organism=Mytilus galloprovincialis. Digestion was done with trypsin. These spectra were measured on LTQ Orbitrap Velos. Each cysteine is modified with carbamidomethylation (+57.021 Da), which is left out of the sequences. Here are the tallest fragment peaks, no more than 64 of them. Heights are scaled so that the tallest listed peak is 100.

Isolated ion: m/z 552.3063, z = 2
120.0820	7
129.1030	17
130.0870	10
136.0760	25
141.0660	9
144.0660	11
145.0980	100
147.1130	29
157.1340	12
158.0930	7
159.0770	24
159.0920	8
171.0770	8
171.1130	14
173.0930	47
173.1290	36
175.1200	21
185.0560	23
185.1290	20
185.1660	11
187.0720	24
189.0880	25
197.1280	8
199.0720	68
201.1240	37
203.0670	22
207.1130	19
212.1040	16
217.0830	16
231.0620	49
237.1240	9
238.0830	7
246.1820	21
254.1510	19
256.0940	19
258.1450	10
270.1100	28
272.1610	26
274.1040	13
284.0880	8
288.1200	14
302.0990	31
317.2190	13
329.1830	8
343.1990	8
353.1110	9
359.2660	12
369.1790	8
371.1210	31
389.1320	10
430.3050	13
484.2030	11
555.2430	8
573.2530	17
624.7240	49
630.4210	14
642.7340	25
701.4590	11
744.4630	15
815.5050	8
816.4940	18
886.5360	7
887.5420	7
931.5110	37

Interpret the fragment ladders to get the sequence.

The precursor has m/z 552.3063 and charge 2+, which gives a neutral mass of 1102.598 Da.

We read the y series from the C-terminus, starting from water plus a proton (19.018):
y1 147.1130: +128.0952 = K
y2 246.1820: +99.0690 = V
y3 359.2660: +113.0840 = L/I
y4 430.3050: +71.0390 = A
y6 630.4210: +200.1160 = a gap, perhaps L/I + S, or T + V
y7 701.4590: +71.0380 = A
y8 816.4940: +115.0350 = D
y9 931.5110: +115.0170 = D
What is left from the last y ion to MH+: 172.09 = a gap, perhaps A + T

Start at 1.007 (a proton) and follow the b series from the N-terminus:
b2 173.0930: +172.0857 = a gap, perhaps A + T
b3 288.1200: +115.0270 = D

What the steps support is <172.0857>DDA<200.1160>ALVK; they leave the rest open. L stands for leucine or isoleucine, which have the same mass.

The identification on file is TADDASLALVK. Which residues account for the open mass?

- TA: calculated 172.085, observed 172.0857
- SL: calculated 200.116, observed 200.1160
The peptide's calculated mass is 1102.587 Da.

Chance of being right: 99%
Fragment matches: y1 (147.11) | y2 (246.18) | y3 (359.27) | y4 (430.31) | y6 (630.42) | y7 (701.46) | y8 (816.49) | y9 (931.51) | b2 (173.09) | b3 (288.12) | y1-H2O (129.10) | y1-NH3 (130.09) | b3-H2O (270.11) | a2 (145.10) | int. ASL-H2O (254.15) | int. DAS-H2O (256.09) | int. ASL (272.16) | int. DAS (274.10) | int. ADD (302.10) | int. ASLA (343.20) | int. DDAS (389.13)